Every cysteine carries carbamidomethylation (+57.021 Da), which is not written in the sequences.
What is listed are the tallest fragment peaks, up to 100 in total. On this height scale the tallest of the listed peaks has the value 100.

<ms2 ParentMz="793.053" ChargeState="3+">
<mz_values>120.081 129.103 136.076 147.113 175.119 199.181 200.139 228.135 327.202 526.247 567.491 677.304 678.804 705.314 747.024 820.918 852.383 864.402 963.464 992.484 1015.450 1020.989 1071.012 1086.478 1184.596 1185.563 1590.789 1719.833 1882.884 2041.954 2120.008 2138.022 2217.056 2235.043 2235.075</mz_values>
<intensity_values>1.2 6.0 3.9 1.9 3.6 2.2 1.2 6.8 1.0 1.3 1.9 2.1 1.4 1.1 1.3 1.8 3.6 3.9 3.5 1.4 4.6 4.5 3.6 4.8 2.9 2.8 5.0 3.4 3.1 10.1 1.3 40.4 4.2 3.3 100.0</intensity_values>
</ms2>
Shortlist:
- AAPPGTYESYRPPPEYLPSER (prob. 0.90)
Chemical formula: C108H157N27O34 | Backbone bonds with an ion: 9 of 20 | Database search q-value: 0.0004 | Source protein: Ribosome biogenesis protein BOP1 homolog (Tb11.02.4620, Q384Z1) | Position in protein: 297-317 | Measured neutral mass: 2376.137 Da | Residues the ladder does not order: S9-R11, P12-E20
Interpreted peaks:
136.076 imm(Y)
175.119 y1
992.484 y16++
1020.989 y17++
1184.596 y10
1590.789 y13
1719.833 y14
1882.884 y15
2120.008 y18-H2O
2138.022 y18
2217.056 y19-H2O
2235.075 y19

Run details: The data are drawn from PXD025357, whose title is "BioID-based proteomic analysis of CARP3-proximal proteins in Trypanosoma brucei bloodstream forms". Sample organism: Trypanosoma brucei. The sample: material: cells; time: bloodstream form. The sample was digested using trypsin. Instrument used: Q Exactive. Peaks come from MaxQuant's processed lists, in which most multiply charged fragments are given as 1+.